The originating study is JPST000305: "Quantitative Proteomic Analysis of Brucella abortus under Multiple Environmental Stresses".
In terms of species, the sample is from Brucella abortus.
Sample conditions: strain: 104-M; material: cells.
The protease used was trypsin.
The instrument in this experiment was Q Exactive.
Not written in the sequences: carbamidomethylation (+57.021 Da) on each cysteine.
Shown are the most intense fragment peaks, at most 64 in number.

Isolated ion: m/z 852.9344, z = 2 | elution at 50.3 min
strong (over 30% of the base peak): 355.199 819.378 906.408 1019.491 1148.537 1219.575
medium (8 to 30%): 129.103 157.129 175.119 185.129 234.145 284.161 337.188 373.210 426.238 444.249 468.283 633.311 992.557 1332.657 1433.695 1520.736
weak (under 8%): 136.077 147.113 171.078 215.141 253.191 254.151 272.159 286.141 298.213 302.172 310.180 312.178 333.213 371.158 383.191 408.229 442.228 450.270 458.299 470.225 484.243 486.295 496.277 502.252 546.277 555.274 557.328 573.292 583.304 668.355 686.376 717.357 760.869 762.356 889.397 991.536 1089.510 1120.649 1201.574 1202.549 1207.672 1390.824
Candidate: AISTLAELSGESSFHR, probability 0.99
PTMs: none
Chemical formula: C73H117N21O26
Cleavages seen: 13 of 15
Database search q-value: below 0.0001
Taxon: Brucella abortus
Observed mass: 1703.854 Da
Explained peaks:
- y1, 175.119
- y2, 312.178
- y4, 546.277
- y5, 633.311
- y6, 762.356
- y7, 819.378
- y8, 906.408
- y9, 1019.491
- y10, 1148.537
- y11, 1219.575
- y12, 1332.657
- y13, 1433.695
- y13++, 717.357
- y14, 1520.736
- y14++, 760.869
- b2, 185.129
- b3, 272.159
- b4, 373.210
- b5, 486.295
- b6, 557.328
- b7, 686.376
- y11-H2O, 1201.574
- y11-NH3, 1202.549
- b3-H2O, 254.151
- b4-H2O, 355.199
- b5-H2O, 468.283
- b7-H2O, 668.355
- a5, 458.299
- internal TL, 215.141
- internal IST-H2O, 284.161
- internal IST, 302.172